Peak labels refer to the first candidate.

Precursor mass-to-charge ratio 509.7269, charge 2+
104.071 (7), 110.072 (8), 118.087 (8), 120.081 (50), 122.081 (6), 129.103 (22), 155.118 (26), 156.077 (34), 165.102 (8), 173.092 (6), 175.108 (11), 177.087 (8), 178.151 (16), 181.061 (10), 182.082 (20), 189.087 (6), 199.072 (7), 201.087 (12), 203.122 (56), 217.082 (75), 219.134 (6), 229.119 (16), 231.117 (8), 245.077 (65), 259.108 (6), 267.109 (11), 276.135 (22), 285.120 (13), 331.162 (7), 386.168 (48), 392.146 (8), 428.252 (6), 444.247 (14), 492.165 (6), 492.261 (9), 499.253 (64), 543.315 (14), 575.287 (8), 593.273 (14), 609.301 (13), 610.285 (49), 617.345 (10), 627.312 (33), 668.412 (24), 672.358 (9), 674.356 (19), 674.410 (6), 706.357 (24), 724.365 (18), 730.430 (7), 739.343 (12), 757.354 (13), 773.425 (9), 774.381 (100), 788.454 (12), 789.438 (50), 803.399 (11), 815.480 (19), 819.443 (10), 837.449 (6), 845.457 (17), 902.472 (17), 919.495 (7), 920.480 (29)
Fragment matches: y6 at 774.381; a2 at 217.082; b2 at 245.077; y4 at 499.253; imm F at 120.081; y5-NH3 at 610.285; y3 at 386.168; y1 at 156.077; y5 at 627.312; FQ internal at 276.135; y6-NH3 at 757.354; y5-H2O at 609.301; y2 at 285.120; y2-H2O at 267.109; imm H at 110.072; b3 at 392.146
Top hit: DEFQITEH, confident
Mods: none
Chemical formula: C44H63N11O17
Bond coverage: 6 of 7
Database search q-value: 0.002
Protein match: Voltage-dependent P/Q-type calcium channel subunit alpha-1A (CACNA1A, O00555)
Protein positions: 1728-1735
Species: Homo sapiens
Precursor neutral mass: 1017.439 Da

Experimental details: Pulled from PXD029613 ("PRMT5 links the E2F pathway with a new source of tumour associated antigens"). The sample was taken from Homo sapiens. The sample: strain: HCT116; material: colon cancer cells. Digestion: none; peptides measured without protease treatment. Data were collected on Orbitrap Fusion Lumos.